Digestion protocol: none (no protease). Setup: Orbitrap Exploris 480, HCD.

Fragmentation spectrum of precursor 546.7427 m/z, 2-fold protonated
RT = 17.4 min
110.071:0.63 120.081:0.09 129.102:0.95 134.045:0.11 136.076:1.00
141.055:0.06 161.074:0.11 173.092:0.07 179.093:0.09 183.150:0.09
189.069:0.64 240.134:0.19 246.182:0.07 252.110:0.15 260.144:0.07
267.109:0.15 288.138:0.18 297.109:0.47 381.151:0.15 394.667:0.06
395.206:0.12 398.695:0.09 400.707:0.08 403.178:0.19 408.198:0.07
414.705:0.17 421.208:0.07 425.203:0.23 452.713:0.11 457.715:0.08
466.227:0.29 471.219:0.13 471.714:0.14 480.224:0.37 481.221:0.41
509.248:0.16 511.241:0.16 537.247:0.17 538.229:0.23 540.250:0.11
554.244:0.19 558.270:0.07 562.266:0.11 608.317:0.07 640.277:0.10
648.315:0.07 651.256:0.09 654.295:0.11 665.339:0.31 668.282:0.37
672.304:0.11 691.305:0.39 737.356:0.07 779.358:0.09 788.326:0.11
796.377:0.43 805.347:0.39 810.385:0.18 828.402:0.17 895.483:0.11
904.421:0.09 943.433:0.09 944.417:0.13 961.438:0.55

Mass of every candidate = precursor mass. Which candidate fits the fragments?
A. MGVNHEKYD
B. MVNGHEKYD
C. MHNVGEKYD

A fits best. The b and y ions that match come to 17 for A, 11 for B and 10 for C.

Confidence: 0.99
Fragment annotation: imm. H (110.071); y1 (134.045); imm. Y (136.076); a2 (161.074); b2 (189.069); NH internal (252.110); a3 (260.144); HE internal (267.109); b3 (288.138); y2 (297.109); NHE internal (381.151); y6-NH3^2+ (394.667); HEK internal (395.206); b7^2+ (398.695); y6^2+ (403.178); GVNH internal (408.198); EKY internal (421.208); y3 (425.203); y7^2+ (452.713); b8-H2O^2+ (471.219); b8-NH3^2+ (471.714); b8^2+ (480.224); y8^2+ (481.221); NHEK internal (509.248); prec-NH3^2+ (538.229); y4 (554.244); HEKY internal (558.270); b6-NH3 (651.256); b6 (668.282); y5 (691.305); b7-NH3 (779.358); y6-NH3 (788.326); b7 (796.377); y6 (805.347); y7 (904.421); y8-H2O (943.433); y8-NH3 (944.417); y8 (961.438)